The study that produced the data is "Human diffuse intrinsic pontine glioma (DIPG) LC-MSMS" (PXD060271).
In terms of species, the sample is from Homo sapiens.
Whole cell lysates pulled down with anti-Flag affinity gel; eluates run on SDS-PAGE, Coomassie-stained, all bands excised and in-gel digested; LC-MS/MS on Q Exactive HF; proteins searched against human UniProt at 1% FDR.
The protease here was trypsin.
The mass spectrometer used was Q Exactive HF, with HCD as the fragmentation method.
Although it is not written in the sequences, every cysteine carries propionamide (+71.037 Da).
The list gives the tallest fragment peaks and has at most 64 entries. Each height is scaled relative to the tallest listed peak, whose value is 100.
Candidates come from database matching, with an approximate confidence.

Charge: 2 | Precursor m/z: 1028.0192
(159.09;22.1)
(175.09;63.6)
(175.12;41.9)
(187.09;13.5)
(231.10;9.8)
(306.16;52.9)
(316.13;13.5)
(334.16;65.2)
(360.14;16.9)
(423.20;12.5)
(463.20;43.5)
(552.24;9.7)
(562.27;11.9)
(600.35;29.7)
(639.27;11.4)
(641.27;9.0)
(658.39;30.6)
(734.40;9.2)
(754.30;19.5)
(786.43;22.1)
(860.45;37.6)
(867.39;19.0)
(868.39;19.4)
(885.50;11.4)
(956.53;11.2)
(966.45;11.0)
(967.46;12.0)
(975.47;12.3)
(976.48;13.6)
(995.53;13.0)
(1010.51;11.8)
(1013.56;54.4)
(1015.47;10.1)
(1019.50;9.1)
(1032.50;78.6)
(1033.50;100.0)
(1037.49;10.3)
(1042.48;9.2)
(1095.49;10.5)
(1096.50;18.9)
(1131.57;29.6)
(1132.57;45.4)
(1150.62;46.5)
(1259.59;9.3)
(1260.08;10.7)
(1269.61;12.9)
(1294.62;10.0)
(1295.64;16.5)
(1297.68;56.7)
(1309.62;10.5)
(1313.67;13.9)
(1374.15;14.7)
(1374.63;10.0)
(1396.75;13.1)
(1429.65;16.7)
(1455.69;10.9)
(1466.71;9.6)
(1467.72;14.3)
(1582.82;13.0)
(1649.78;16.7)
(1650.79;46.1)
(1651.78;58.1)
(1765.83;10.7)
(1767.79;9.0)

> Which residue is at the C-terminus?
That is arginine (R).

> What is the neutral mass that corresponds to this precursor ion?
2054.024 Da, i.e. (m/z − 1.00728) × 2.

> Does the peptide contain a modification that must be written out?
None to report.

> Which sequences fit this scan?
TEEIDAVFHGAVWPQISR, 0.99

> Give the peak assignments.
159.09	W immonium
175.12	y1
231.10	b2
360.14	b3
600.35	y5
641.27	b6-H2O
734.40	y13^2+
786.43	y6
885.50	y7
956.53	y8
1013.56	y9
1019.50	p-NH3^2+
1042.48	b9
1150.62	y10
1269.61	b12
1297.68	y11
1396.75	y12
1455.69	b13
1582.82	y14